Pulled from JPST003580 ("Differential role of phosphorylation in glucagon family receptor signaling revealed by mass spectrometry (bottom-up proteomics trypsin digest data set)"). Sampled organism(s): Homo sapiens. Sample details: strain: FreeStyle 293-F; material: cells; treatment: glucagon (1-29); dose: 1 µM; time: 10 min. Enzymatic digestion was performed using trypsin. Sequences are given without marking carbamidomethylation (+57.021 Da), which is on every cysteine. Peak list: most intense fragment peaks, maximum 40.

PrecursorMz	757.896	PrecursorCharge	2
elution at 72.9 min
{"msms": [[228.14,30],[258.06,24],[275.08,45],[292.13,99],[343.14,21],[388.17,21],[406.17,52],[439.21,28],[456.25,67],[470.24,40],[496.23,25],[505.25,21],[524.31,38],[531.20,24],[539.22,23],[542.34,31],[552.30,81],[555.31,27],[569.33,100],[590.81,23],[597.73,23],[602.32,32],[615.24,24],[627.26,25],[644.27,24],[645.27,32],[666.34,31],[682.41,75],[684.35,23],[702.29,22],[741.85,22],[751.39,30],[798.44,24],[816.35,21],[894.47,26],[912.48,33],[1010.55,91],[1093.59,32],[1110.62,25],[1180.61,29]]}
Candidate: LDINLLDNVVNCL
Est. probability: 99%
Modifications: only the fixed ones
Chemical formula: C65H111N17O22S
Cleavages seen: 6 of 12
Measured neutral mass: 1513.777 Da
Termini: one end was not made by the enzyme
Order not shown by the fragments: L1-N4, D7-V9, C12-L13
Peak assignments:
* 228.14 = internal IN
* 275.08 = internal NC
* 292.13 = y2+
* 388.17 = y3-H2O+
* 406.17 = y3+
* 439.21 = b4-NH3+
* 456.25 = b4+
* 505.25 = y4+
* 552.30 = b5-NH3+
* 569.33 = b5+
* 682.41 = b6+
* 816.35 = y7-NH3+
* 894.47 = b8-NH3+
* 1010.55 = b9+